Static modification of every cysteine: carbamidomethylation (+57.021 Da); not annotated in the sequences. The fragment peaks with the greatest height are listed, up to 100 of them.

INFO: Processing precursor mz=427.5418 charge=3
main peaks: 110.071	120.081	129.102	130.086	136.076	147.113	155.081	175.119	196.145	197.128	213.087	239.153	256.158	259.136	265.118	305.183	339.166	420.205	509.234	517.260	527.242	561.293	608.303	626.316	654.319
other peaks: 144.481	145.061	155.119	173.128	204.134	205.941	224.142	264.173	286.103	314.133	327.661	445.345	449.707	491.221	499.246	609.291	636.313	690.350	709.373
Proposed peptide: [Gln->pyro-Glu]-QLDSTVHPDTGK
Conf.: 99%
Modifications: cyclisation to pyroglutamate on the N-terminus; Chemical formula: C54H85N15O21; Theoretical neutral mass: 1279.6044 Da; Share of listed intensity explained: 54%; Bonds covered: 6 of 11; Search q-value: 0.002; Protein: Sideroflexin FSF1 (FSF1, Q12029); Organism: Saccharomyces cerevisiae; Residues the ladder does not order: Q1-V6
Marked peaks:
  110.071 immonium H
  129.102 y1-H2O
  130.086 y1-NH3
  147.113 y1
  197.128 a2
  204.134 y2
  213.087 int PD
  259.136 y5 2+
  305.183 y3
  314.133 int PDT
  327.661 y6 2+
  420.205 y4
  499.246 y5-H2O
  517.260 y5
  609.291 b6-H2O
  636.313 y6-H2O
  654.319 y6

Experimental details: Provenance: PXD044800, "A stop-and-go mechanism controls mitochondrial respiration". The biological material was derived from Saccharomyces cerevisiae. Conditions of this sample: material: mitochondria. Proteins were digested with trypsin. Acquisition was done on Orbitrap Exploris 480.